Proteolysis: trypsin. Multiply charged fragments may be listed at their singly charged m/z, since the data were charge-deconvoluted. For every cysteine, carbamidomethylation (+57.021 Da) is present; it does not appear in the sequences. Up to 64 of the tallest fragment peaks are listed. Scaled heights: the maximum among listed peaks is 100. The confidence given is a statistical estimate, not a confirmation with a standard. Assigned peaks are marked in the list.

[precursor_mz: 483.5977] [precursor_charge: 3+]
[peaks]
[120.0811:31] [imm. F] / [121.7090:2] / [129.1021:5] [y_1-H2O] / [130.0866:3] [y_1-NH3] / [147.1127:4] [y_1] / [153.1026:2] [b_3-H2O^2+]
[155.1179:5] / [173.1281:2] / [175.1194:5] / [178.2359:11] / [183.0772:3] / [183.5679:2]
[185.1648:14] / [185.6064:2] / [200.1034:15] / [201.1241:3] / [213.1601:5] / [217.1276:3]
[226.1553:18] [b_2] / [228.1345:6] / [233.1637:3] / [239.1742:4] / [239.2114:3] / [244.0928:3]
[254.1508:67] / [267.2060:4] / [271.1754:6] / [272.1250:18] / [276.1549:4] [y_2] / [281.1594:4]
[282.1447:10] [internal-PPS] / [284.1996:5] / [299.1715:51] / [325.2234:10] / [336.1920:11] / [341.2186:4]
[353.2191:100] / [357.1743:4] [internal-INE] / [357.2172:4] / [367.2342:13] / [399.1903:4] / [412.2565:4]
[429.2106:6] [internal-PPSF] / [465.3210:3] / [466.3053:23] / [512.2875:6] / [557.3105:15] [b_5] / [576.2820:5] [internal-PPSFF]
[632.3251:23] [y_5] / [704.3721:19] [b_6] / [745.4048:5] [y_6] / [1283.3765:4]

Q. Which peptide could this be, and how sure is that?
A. KPPSFFINEIEK (99%)